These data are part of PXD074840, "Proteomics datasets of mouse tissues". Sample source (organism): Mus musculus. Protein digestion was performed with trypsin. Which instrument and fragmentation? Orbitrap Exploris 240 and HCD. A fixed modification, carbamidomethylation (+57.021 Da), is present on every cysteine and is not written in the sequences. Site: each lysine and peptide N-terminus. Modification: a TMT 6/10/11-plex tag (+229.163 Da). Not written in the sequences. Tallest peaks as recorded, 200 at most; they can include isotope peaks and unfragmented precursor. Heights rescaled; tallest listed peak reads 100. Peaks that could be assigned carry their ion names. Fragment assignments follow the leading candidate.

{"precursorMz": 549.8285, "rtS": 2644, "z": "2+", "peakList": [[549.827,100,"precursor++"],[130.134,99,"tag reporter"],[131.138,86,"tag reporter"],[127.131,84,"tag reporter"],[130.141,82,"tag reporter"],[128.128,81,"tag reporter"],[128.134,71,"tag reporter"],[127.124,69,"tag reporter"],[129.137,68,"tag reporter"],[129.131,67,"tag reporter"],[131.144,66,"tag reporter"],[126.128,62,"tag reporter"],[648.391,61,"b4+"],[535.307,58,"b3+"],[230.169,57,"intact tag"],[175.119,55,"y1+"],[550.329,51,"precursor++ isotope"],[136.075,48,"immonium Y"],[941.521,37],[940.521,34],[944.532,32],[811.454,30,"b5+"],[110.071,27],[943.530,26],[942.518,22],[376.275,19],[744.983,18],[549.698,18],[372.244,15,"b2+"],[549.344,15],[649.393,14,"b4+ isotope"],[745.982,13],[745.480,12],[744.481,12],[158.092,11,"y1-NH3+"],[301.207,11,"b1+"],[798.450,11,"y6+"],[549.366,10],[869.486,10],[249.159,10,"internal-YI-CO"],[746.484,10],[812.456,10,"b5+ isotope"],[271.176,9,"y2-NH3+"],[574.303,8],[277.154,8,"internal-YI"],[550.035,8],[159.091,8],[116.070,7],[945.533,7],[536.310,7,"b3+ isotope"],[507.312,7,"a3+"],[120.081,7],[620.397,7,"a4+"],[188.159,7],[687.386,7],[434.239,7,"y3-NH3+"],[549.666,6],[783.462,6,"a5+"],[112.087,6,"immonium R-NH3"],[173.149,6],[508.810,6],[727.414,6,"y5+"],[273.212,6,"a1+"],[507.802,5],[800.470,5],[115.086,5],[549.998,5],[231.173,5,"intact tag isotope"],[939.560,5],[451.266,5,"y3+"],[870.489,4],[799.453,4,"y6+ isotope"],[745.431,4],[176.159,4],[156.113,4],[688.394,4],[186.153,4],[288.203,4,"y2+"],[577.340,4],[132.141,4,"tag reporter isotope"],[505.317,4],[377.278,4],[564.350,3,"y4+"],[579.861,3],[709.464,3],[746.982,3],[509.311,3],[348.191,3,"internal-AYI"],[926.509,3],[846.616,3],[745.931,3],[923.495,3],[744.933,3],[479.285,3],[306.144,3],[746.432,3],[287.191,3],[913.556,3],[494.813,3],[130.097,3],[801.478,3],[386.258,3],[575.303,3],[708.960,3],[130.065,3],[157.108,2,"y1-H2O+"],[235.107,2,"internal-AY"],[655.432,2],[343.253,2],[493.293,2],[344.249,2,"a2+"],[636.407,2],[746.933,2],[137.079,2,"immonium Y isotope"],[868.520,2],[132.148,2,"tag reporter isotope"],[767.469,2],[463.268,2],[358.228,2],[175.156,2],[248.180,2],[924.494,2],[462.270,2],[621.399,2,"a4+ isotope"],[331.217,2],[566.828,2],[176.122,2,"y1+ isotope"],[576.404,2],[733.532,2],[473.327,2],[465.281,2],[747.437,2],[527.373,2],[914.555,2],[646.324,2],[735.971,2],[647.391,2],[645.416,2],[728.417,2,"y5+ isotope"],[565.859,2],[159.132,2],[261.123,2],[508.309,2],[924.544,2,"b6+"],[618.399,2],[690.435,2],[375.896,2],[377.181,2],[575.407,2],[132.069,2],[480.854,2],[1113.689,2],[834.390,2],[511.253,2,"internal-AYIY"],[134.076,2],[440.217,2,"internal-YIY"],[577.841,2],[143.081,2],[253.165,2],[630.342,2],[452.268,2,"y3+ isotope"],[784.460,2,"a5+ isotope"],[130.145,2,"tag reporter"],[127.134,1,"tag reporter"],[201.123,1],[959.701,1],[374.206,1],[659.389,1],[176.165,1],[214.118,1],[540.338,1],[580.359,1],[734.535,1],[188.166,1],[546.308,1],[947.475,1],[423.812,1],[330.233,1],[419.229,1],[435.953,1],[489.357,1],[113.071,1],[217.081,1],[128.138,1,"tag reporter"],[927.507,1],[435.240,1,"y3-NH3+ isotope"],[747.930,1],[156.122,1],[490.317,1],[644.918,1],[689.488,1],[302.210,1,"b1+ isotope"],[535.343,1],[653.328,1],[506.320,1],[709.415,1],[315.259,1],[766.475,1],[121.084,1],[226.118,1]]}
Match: AAYIYIR (very strong)
Modified residues: only the fixed ones
Precursor error: -1.1 ppm
Matched intensity: 70%
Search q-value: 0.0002
Source protein: NADH dehydrogenase [ubiquinone] flavoprotein 1, mitochondrial (Ndufv1, Q91YT0)
Protein's organism: Mus musculus
Order not shown by the fragments: none